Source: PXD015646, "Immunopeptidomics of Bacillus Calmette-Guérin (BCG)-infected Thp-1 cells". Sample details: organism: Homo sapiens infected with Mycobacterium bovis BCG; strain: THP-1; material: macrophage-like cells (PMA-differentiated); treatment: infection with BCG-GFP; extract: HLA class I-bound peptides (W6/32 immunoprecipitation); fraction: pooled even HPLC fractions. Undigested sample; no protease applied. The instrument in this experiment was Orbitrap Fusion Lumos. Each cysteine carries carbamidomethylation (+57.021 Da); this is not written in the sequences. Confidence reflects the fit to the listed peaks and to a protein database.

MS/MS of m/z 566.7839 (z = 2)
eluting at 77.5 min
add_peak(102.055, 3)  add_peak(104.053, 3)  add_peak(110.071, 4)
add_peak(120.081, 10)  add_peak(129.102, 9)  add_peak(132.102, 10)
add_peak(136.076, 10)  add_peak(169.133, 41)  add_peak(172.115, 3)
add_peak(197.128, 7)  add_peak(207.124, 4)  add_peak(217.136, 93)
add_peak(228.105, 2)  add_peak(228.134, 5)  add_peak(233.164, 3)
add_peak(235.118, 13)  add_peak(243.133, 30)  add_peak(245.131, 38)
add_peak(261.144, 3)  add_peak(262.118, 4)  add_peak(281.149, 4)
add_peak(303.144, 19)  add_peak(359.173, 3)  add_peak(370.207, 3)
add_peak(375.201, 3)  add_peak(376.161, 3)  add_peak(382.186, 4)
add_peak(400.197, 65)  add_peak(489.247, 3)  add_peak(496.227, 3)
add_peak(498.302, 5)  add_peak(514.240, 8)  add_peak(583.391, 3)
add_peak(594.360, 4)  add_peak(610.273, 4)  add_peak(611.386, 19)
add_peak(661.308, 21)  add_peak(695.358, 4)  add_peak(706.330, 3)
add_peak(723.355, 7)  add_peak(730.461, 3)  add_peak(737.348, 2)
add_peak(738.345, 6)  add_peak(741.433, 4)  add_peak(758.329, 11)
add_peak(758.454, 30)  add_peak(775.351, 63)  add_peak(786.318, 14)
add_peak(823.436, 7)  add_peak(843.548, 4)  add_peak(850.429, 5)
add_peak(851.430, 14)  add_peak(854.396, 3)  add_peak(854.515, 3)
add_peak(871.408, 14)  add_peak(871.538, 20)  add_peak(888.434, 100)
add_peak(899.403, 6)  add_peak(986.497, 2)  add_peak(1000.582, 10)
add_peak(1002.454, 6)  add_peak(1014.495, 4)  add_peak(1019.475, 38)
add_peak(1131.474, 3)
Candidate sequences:
  IMINFNPHF (99%)
Elemental formula: C54H77N13O12S
Monoisotopic mass: 1131.5535 Da
Mass error: -0.3 ppm
Bond coverage: 7 of 8
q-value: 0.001
From protein: Neuropilin-1 (NRP1, O14786)
Protein positions: 67-75
Observed mass: 1131.553 Da
Peak labels: y7 at 888.434 | a2 at 217.136 | y3 at 400.197 | y6 at 775.351 | y8 at 1019.475 | b2 at 245.131 | y5 at 661.308 | y2 at 303.144 | y7-NH3 at 871.408 | int PH at 235.118 | y6-NH3 at 758.329 | Imm-F at 120.081 | y4 at 514.240 | y8-NH3 at 1002.454 | int IN at 228.134 | int PH-CO at 207.124 | int NF at 262.118 | Imm-H at 110.071 | y3-H2O at 382.186 | int INF at 375.201 | Imm-M at 104.053 | int NFN at 376.161 | int MIN at 359.173 | y4-H2O at 496.227 | int INFN at 489.247